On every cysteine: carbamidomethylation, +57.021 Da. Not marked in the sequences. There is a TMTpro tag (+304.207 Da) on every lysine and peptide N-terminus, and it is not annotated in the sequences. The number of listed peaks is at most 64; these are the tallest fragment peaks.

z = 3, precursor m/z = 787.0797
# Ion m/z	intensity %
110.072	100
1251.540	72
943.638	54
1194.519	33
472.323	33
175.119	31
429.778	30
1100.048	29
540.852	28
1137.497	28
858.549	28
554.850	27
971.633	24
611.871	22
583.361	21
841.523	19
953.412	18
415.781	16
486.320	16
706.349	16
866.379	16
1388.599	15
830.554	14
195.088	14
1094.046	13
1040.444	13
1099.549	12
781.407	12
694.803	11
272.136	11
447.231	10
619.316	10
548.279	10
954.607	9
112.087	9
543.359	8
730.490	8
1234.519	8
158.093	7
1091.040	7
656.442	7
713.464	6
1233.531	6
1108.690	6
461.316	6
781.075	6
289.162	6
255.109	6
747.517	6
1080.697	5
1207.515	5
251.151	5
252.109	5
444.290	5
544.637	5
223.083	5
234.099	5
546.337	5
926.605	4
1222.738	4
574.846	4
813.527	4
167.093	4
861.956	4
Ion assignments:
y1 +R: 175.12
y2 +N: 289.16
y4 +GT: 447.23
y5 +T: 548.28
y6 +A: 619.32
y7 +S: 706.35
y8 +C: 866.38
y9 +S: 953.41
y10 +S: 1040.44
y11 +P: 1137.50
y12 +G: 1194.52
y13 +G: 1251.54
y14 +H: 1388.60
y14++: 694.80
b1 +R: 461.32
b4 +VLG: 730.49
b5 +Q: 858.55
b5++: 429.78
b6 +L: 971.63
b6++: 486.32
b7 +H: 1108.69
b7++: 554.85
b8++ +G: 583.36
b9 +G: 1222.74
b9++: 611.87
y1-NH3: 158.09
y2-NH3: 272.14
y13-H2O: 1233.53
y13-NH3: 1234.52
b2-NH3: 543.36
b3-NH3: 656.44
b4-NH3: 713.46
b5-NH3: 841.52
b6-NH3: 954.61
b7-NH3++: 546.34
b8-NH3++: 574.85
b14-H2O++: 861.96
a5: 830.55
a6: 943.64
a7: 1080.70
prec-H2O+++: 781.08
prec-NH3+++: 781.41
HG-CO internal: 167.09
HG internal: 195.09
LH internal: 251.15
HGG internal: 252.11
H immonium: 110.07
R-NH3 immonium: 112.09
Suggested sequence: RVLGQLHGGPSSCSATGTNR (99%)
Modified residues: only the fixed ones; Formula: C90[13C]7H164N32[15N]2O32S; Calculated mass: 2358.2147 Da; Precursor error: +1.1 ppm; Organism: Achromobacter lyticus; Residues the ladder does not order: V2-G4, G17-T18

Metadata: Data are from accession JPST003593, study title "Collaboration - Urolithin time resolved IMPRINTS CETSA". Sample organism: Homo sapiens. Time-resolved IMPRINTS-CETSA was used to profile changes in protein thermal stability and abundance in HEK293 cells treated with urolithin. Cells from three biological replicates treated with DMSO or urolithin for 30 min, 2 h, 6 h and 12 h were heated and multiplexed with TMT16 labels, and each multiplex was fractionated before LC-MS. Sample conditions: strain: HEK293; material: cells; fraction: 18. The protein sample was treated with trypsin for digestion. Which instrument and fragmentation? Q Exactive and HCD.